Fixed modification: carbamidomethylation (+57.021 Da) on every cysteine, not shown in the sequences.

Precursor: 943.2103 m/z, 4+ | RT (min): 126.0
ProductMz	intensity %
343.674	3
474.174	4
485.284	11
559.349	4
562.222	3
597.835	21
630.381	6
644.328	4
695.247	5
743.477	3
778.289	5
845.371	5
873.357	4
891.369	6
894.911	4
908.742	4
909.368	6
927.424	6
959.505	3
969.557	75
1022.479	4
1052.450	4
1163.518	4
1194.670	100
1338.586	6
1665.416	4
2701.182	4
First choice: DTFDDTTILGWMIQTEDTEYSLPQPEIAGELLK
Confidence in the match: 90%
Competing matches: n/a
Molecular formula: C168H257N37O59S; Monoisotopic mass: 3768.7968 Da; Mass error: +4.1 ppm; Intensity explained: 80%; Backbone bonds with an ion: 8 of 32; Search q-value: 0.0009; Source protein: Bifunctional glutathionylspermidine synthetase/amidase (gss, P0AES0); Species: Escherichia coli; Observed mass: 3768.812 Da; Order taken from the database: D1-T6, T7-I8, G10-L22, P23-Q24, P25-E26, G29-K33
Assigned peaks:
ion	m/z
y9++	485.284
y5+	559.349
y11++	597.835
y6+	630.381
b6+	695.247
y7+	743.477
b7-H2O+	778.289
b8-H2O+	891.369
b8+	909.368
y9+	969.557
b9+	1022.479
y11+	1194.670

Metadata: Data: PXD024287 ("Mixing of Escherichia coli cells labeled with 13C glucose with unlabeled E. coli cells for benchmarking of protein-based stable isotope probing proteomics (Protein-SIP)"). The sample was obtained from Escherichia coli. Benchmark for protein-based stable isotope probing (Protein-SIP) algorithms. Escherichia coli was grown to near-complete labeling on M9 glucose in which 1% or 10% of the glucose was single-carbon (13C2) or fully labeled (13C1-6) 13C glucose, in triplicate cultures. Labeled cells were then mixed with unlabeled cells at fixed ratios (50% to 99% unlabeled) to test quantification of partial labeling. Sample conditions: strain: K-12; material: cell pellet; medium: M9 minimal medium with glucose. The protease here was trypsin. Acquired on Q Exactive Plus with HCD.